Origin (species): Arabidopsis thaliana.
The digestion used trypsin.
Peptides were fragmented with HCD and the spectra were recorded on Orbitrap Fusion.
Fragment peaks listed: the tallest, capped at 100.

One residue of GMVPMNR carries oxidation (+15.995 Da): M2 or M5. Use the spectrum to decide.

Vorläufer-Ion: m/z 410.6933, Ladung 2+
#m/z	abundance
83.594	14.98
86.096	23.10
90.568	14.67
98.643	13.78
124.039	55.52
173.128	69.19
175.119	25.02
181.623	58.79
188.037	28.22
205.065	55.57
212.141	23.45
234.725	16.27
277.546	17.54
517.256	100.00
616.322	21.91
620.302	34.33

Site: M2. Peptide: GM[+15.9949]VPMNR. Fits M2, not M5: b2 at 205.065, y4 at 517.256 and y5 at 616.322.

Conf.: 98%
Fragment ions:
175.12 y1
205.07 b2
517.26 y4
616.32 y5